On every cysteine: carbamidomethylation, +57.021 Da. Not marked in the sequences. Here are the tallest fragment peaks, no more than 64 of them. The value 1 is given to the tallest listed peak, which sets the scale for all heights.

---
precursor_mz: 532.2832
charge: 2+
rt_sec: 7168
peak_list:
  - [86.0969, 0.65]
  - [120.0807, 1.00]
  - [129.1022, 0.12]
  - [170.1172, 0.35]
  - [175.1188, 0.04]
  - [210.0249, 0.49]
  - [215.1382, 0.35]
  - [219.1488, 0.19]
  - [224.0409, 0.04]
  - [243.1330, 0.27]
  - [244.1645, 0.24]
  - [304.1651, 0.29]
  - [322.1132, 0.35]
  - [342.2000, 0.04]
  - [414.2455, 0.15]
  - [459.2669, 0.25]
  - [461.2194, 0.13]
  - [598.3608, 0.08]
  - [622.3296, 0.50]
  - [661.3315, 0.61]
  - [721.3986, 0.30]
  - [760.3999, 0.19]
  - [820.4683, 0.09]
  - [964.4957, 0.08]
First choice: VGFVSLGCPK
Match confidence: 99%
Modified residues: only the fixed ones; Theoretical neutral mass: 1062.5532 Da; Intensity explained: 49%; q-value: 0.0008; Organism: Pseudomonas putida; Observed mass: 1062.552 Da; Order not fixed by the main ion series: G2-F3, S5-L6, G7-C8, P9-K10
Fragment annotation: immonium F (120.08); immonium L/I (86.10); y6 (661.33); b3 (304.17); y2 (244.16); y7 (760.40); y4 (461.22); a2 (129.10); y9 (964.50)
Looks chimeric with: ELVVYGGIGR [z=2] - y1 (175.12); b2 (243.13); b3 (342.20); y5 (459.27); y6 (622.33); y7 (721.40); y8 (820.47)

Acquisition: Sample species: Pseudomonas putida KT2440. Recorded for this sample: strain: PaW85 (KT2440 isogenic); material: whole cells; genotype: wild type; medium: M9 glucose + casamino acids; time: mid-log phase. Proteins were digested with trypsin. Instrument for these spectra: LTQ Orbitrap XL.